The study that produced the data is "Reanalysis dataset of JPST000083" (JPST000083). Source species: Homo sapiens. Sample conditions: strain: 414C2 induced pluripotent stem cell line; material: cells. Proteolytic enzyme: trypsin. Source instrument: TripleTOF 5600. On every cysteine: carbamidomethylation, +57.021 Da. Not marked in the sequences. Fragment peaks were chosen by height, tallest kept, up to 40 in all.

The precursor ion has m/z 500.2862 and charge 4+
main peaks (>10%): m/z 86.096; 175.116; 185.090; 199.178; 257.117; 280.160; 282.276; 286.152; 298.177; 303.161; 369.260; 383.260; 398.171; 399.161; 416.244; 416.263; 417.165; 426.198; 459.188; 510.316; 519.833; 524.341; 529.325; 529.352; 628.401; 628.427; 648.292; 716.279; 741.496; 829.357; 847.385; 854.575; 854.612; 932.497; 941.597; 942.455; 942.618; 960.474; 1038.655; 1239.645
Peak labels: y1 +R = 175.116 | y3 +LQ = 416.263 | y4 +L = 529.352 | y5 +V = 628.401 | y6 +L = 741.496 | y7 +I = 854.575 | y8 +S = 941.597 | y9 +P = 1038.655 | y9^2+ = 519.833 | b8 = 847.385 | b9 +L = 960.474 | y2-NH3 = 286.152 | b9-H2O = 942.455 | b12-H2O = 1239.645 | internal PS = 185.090 | Imm-L/I = 86.096
Best candidate: FGAQNESLLPSILVLLQR
Probability correct: 90%
PTMs: none
Formula: C91H152N24O26
Protein match: Coatomer subunit gamma-2 (COPG2, Q9UBF2)
Location: 498-515
Neutral mass: 1997.116 Da